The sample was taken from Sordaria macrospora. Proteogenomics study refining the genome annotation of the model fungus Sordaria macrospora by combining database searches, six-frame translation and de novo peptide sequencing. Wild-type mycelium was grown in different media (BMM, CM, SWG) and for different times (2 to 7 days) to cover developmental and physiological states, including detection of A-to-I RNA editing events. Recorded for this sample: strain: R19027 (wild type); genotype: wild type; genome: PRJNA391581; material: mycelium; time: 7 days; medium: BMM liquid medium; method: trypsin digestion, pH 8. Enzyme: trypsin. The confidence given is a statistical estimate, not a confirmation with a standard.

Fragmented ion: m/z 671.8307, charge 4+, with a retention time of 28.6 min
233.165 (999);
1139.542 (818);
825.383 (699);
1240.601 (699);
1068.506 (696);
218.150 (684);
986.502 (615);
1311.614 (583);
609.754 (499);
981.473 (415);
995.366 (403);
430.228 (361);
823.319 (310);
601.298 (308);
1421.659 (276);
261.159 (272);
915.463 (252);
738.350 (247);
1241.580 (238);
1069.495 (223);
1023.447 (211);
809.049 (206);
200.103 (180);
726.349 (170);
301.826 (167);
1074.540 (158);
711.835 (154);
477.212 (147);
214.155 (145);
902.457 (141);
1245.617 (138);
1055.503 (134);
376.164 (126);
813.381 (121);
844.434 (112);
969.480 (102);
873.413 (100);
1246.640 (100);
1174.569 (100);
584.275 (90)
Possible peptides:
1. LFSQRPDAASTAQATASGVSHGNPDAK (secure)
Chemical formula: C112H178N36O41
Theoretical neutral mass: 2683.2950 Da
Error: -0.5 ppm
Intensity explained: 70%
Cleavages seen: 16 of 26
Organism: Sordaria macrospora
Order not shown by the fragments: L1-F2, S3-D7, S10-T11, G18-V19, G22-N23, P24-D25, A26-K27
Fragment ions:
int(AQ)	200.103
y2	218.150
a2	233.165
b2	261.159
y4	430.228
y6	601.298
y15-17^2+	711.835
y7	738.350
y8	825.383
b7	844.434
b8	915.463
b9-17	969.480
y10	981.473
b9	986.502
y11	1068.506
y12	1139.542
b11	1174.569
y13	1240.601
b12	1245.617
y14	1311.614
y15-18	1421.659